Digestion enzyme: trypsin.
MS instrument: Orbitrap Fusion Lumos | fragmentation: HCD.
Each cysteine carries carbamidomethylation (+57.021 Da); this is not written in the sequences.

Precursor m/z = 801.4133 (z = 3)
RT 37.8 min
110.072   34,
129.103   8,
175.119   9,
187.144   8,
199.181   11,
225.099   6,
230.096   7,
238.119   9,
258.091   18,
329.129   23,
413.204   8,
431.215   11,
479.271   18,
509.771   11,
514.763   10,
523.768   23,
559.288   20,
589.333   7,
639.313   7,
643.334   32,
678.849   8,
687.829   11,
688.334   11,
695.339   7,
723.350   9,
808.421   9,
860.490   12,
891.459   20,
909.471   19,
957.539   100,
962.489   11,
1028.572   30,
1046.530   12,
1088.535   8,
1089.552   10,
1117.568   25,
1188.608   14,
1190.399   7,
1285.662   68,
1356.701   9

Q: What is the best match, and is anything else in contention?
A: LLDHSELTHAPCAPGTLETLAR
Match probability: 99%

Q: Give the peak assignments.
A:
y9: 957.539
y12: 1285.662
imm(H): 110.072
y12^2: 643.334
y10: 1028.572
b10: 1117.568
internal-APC: 329.129
b9^2: 523.768
b8-H2O: 891.459
b10^2: 559.288
b8: 909.471
internal-PC: 258.091
y11: 1188.608
y8: 860.490
b9: 1046.530
internal-SELT: 431.215
b12^2 13C: 688.334
b12^2: 687.829
a2: 199.181
y18^2: 962.489
b9-H2O^2: 514.763
y1: 175.119
y13: 1356.701
b7: 808.421
b13^2: 723.350
y20^2: 1088.535
y13^2: 678.849
b6: 695.339
internal-PC-CO: 230.096
y5: 589.333
internal-HS: 225.099